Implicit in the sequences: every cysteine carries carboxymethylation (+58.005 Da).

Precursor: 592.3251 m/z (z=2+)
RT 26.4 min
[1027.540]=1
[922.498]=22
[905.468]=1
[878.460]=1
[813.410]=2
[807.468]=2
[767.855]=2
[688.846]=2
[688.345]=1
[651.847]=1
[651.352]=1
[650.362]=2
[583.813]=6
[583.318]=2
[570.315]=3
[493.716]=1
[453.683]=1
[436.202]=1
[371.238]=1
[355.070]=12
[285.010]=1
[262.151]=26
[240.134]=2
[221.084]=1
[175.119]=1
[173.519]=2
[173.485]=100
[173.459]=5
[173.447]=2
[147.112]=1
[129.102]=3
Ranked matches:
1) RLTPPLEDSR (very strong)
PTMs: none | Chemical formula: C50H86N16O17 | Monoisotopic mass: 1182.6357 Da | Explained intensity: 30% | Backbone bonds with an ion: 5 of 9
Matched peaks:
y2	262.151
b8	922.498
prec-17^2	583.813
prec-18^2	583.318
y7	813.410
b7	807.468
y1	175.119
y9	1027.540
b8-17	905.468
b3	371.238

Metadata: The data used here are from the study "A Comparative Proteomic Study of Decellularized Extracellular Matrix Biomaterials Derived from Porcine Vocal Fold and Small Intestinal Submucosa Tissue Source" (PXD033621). The specimen is from Sus scrofa. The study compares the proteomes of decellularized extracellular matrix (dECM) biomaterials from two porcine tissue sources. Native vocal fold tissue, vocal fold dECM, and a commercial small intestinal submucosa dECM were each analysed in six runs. Recorded for this sample: material: vocal fold; treatment: decellularized. Proteins were proteolysed with trypsin. Instrument = Orbitrap Fusion.